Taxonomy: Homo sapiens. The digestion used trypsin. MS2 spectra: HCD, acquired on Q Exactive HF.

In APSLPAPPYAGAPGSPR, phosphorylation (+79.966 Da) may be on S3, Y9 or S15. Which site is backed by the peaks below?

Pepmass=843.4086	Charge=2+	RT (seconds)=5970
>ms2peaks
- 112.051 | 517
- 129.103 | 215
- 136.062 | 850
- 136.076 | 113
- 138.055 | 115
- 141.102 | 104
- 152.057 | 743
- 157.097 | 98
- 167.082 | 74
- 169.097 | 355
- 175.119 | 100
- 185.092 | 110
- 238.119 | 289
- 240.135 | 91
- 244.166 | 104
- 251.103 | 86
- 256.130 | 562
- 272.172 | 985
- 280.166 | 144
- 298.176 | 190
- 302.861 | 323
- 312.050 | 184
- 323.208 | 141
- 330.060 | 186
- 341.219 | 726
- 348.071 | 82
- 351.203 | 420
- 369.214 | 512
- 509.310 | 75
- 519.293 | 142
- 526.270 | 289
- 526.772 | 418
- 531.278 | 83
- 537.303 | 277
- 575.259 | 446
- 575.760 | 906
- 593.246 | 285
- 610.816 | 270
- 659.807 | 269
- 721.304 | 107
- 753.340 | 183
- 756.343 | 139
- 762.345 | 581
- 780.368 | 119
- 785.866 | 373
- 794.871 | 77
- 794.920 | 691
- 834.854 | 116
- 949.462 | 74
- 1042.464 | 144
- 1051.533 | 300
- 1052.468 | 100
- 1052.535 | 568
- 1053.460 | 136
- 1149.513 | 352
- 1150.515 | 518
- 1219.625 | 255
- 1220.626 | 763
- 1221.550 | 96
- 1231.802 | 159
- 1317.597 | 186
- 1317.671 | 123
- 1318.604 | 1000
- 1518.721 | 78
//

Judged by y(5) at 593.246 and y(7) at 721.304, the fit is to S15 and not to Y9. The modification must be on S15, not on S3, to fit b(3) at 256.130, b(4) at 369.214 and y(11)^2 at 575.259. APSLPAPPYAGAPGS[+79.9663]PR, with S15 as the site.

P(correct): 0.99
Peak annotations: 272.172 = y(2), 341.219 = a(4), 256.130 = b(3), 369.214 = b(4), 575.259 = y(11)^2, 351.203 = b(4)-H2O, 169.097 = b(2), 1149.513 = y(11), 1051.533 = y(11)-H3PO4, 238.119 = b(3)-H2O, 526.270 = y(11)-H3PO4^2, 593.246 = y(5), 537.303 = b(6), 1219.625 = y(13)-H3PO4, 298.176 = internal PSL, 1317.597 = y(13), 280.166 = internal PSL-H2O, 519.293 = b(6)-H2O, 136.076 = Y immonium, 721.304 = y(7), 141.102 = a(2), 175.119 = y(1), 509.310 = a(6)